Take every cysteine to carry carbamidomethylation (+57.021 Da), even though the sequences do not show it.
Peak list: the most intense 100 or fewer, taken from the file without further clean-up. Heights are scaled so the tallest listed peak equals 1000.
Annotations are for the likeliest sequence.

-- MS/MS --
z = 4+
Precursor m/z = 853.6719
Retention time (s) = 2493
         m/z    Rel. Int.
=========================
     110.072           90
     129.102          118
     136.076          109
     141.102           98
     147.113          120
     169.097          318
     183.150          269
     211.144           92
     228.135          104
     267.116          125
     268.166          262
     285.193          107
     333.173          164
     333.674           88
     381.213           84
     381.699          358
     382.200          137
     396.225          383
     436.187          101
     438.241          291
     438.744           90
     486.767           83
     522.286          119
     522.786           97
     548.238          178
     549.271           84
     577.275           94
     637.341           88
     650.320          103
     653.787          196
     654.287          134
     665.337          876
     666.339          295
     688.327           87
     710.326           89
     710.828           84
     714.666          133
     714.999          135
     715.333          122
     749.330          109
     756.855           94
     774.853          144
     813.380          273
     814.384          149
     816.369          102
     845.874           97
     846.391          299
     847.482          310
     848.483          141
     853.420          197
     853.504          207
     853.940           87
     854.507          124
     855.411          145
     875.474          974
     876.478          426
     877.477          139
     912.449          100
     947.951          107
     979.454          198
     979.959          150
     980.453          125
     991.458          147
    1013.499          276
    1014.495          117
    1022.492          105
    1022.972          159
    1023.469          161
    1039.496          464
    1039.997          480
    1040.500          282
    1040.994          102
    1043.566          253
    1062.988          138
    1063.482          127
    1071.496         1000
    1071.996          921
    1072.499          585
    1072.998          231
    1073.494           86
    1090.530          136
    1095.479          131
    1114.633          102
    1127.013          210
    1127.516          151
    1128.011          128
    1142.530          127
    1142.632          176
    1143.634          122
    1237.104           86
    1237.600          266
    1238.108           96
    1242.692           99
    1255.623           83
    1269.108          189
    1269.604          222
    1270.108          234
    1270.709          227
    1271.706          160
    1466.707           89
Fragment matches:
- y1 +K, 147.113
- y3 +FS, 381.213
- y6 +GSY, 688.327
- y14++, 845.874
- y17++ +GPI, 979.454
- y18++ +S, 1022.972
- y19++ +P, 1071.496
- y19+++, 714.666
- y23++, 1269.108
- b6, 665.337
- b6++, 333.173
- b7++ +P, 381.699
- b8 +L, 875.474
- b8++, 438.241
- b9++ +P, 486.767
- b10 +A, 1043.566
- b10++, 522.286
- b11 +V, 1142.632
- y1-H2O, 129.102
- y19-CH4SO++, 1039.496
- y19-NH3++, 1062.988
- y20-NH3++, 1127.013
- y23-CH4SO++, 1237.104
- a6, 637.341
- a8, 847.482
- a11, 1114.633
- PA-CO internal, 141.102
- PA internal, 169.097
- PL-CO internal, 183.150
- PL internal, 211.144
- VQ internal, 228.135
- PAV internal, 268.166
- PAVQ internal, 396.225
- immonium Y, 136.076
- b6++ isotope, 333.674
- b7++ isotope, 382.200
- b8++ isotope, 438.744
- b10++ isotope, 522.786
- b6 isotope, 666.339
- y19+++ isotope, 714.999
- y19+++ 2nd isotope, 715.333
- a8 isotope, 848.483
- b8 isotope, 876.478
- b8 2nd isotope, 877.477
- y17++ isotope, 979.959
- y17++ 2nd isotope, 980.453
- y18++ isotope, 1023.469
- y19-CH4SO++ isotope, 1039.997
- y19-CH4SO++ 2nd isotope, 1040.500
- y19-CH4SO++ 3rd isotope, 1040.994
- y19-NH3++ isotope, 1063.482
- y19++ isotope, 1071.996
- y19++ 2nd isotope, 1072.499
- y19++ 3rd isotope, 1072.998
- y20-NH3++ isotope, 1127.516
- y20-NH3++ 2nd isotope, 1128.011
- b11 isotope, 1143.634
- y23++ isotope, 1269.604
- y23++ 2nd isotope, 1270.108
Leading candidate: ERGPPQPLPAVQPSGPINM[Oxidation]EETRPEGSYFSK (prob. 99%)
Modifications: oxidation on M19; Precursor error: +0.6 ppm; Matched intensity: 71%; Backbone bonds with an ion: 13 of 30; Species: Homo sapiens; Precursor neutral mass: 3410.658 Da

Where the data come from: Recorded for this sample: material: SDS-PAGE gel band of immunoprecipitate; treatment: immunoprecipitation with monoclonal antibody; extract: antibody pull-down, in-gel digest. The protease here was trypsin. Fragmented using HCD.